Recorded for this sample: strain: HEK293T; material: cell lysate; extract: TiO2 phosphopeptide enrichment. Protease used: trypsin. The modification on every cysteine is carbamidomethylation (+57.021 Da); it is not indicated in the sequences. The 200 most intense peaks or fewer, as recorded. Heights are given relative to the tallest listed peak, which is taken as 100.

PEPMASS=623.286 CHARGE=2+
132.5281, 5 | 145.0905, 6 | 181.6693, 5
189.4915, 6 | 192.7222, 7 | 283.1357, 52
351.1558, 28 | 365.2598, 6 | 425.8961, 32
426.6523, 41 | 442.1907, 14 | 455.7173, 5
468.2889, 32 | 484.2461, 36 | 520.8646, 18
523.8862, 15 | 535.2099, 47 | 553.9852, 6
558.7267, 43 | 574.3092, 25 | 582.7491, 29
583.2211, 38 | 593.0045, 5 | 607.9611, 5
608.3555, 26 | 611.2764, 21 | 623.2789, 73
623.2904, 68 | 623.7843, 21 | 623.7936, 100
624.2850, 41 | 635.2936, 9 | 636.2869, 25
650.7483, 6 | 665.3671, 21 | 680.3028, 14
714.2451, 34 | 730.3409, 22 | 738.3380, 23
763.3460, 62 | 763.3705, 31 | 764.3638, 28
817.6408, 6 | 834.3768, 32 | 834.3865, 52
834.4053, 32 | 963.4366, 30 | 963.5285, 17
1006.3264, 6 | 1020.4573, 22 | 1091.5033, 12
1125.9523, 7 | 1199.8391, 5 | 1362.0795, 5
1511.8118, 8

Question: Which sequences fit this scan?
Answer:
1. GPAGEAGAS(+79.97)PPVR [very strong]

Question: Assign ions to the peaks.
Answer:
mz,ion
763.3460,y7
283.1357,b4
834.3865,y8
468.2889,y4
963.4366,y9
608.3555,y6-H3PO4
1020.4573,y10
665.3671,y7-H3PO4
611.2764,b8
680.3028,b9-H3PO4
1091.5033,y11
635.2936,y5